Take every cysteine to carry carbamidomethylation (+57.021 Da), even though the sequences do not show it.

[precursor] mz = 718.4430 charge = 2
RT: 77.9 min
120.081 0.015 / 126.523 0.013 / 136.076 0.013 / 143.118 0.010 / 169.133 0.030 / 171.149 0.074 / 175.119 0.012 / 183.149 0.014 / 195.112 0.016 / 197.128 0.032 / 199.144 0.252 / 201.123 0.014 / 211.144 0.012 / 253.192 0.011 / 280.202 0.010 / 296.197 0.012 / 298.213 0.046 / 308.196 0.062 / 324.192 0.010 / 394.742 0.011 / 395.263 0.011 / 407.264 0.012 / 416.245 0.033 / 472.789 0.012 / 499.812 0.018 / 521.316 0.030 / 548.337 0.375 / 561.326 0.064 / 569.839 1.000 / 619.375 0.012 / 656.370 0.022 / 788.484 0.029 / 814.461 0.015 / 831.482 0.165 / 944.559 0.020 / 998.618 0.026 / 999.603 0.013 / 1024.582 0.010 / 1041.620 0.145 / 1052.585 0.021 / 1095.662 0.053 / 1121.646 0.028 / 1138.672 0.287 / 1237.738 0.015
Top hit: VVVPPLPGK(+43.01)AFLR
How sure: moderate, 75%
Peak identities:
120.081 0.015 = immonium F / 126.523 0.013 = unassigned / 136.076 0.013 = unassigned / 143.118 0.010 = unassigned / 169.133 0.030 = int(VP-28) / 171.149 0.074 = a2 / 175.119 0.012 = y1 / 183.149 0.014 = int(PL-28) / 195.112 0.016 = int(PP) / 197.128 0.032 = int(VP) / 199.144 0.252 = b2 / 201.123 0.014 = unassigned / 211.144 0.012 = int(PL) / 253.192 0.011 = unassigned / 280.202 0.010 = b3-18 / 296.197 0.012 = int(VVP) / 298.213 0.046 = b3 / 308.196 0.062 = int(PPL) / 324.192 0.010 = unassigned / 394.742 0.011 = unassigned / 395.263 0.011 = b4 / 407.264 0.012 = int(VPPL) / 416.245 0.033 = y7^2+ / 472.789 0.012 = y8^2+ / 499.812 0.018 = unassigned / 521.316 0.030 = y9^2+ / 548.337 0.375 = unassigned / 561.326 0.064 = y10-17^2+ / 569.839 1.000 = y10^2+ / 619.375 0.012 = y11^2+ / 656.370 0.022 = unassigned / 788.484 0.029 = unassigned / 814.461 0.015 = y7-17 / 831.482 0.165 = y7 / 944.559 0.020 = y8 / 998.618 0.026 = unassigned / 999.603 0.013 = unassigned / 1024.582 0.010 = unassigned / 1041.620 0.145 = y9 / 1052.585 0.021 = unassigned / 1095.662 0.053 = unassigned / 1121.646 0.028 = y10-17 / 1138.672 0.287 = y10 / 1237.738 0.015 = y11

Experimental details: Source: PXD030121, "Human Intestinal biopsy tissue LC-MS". organism=Homo sapiens. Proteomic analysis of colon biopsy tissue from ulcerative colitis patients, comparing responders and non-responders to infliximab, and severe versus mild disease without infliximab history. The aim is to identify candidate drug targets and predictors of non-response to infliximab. The proteins had been digested by trypsin. The instrument was Orbitrap Exploris 480, and the fragmentation method was HCD.